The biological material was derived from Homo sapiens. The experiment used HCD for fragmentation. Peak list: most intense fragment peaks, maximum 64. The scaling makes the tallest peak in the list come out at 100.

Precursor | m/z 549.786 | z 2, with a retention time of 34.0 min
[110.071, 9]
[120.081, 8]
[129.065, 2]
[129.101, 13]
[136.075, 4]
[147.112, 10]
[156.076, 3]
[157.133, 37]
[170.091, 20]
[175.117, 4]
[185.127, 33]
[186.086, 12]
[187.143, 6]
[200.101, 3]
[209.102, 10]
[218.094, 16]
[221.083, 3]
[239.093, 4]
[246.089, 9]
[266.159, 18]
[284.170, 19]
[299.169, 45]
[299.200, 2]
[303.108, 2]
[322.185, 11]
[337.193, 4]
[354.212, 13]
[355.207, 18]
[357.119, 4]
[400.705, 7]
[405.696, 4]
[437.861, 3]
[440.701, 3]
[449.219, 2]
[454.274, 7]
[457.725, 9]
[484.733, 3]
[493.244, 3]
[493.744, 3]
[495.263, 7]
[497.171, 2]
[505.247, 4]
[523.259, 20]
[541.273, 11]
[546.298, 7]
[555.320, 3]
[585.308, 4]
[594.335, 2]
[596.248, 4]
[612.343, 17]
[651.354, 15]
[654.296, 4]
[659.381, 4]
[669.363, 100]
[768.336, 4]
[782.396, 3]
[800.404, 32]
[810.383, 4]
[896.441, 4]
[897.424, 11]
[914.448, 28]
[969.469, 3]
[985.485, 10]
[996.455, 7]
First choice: LANMGGTVAHK [very high]
PTMs: none
Molecular formula: C46H79N15O14S
Calculated mass: 1097.5652 Da
Share of listed intensity explained: 74%
Cleavages seen: 10 of 10
Protein match: Splicing factor 45 (RBM17, Q96I25)
Protein positions: 231-241
Precursor neutral mass: 1097.557 Da
Order not fixed by the main ion series: none
Annotation: 147.11 y1, 284.17 y2, 355.21 y3, 454.27 y4, 555.32 y5, 612.34 y6, 669.36 y7, 800.40 y8, 400.71 y8 2+, 914.45 y9, 457.73 y9 2+, 985.49 y10, 493.24 y10 2+, 185.13 b2, 299.17 b3, 129.10 y1-H2O, 266.16 y2-H2O, 594.34 y6-H2O, 651.35 y7-H2O, 782.40 y8-H2O, 896.44 y9-H2O, 897.42 y9-NH3, 484.73 y10-NH3 2+, 157.13 a2, 541.27 precursor-NH3 2+, 186.09 AN internal, 209.10 AH internal, 218.09 NM-CO internal, 246.09 NM internal, 303.11 NMG internal, 110.07 imm. H, 493.74 y10 2+ M+1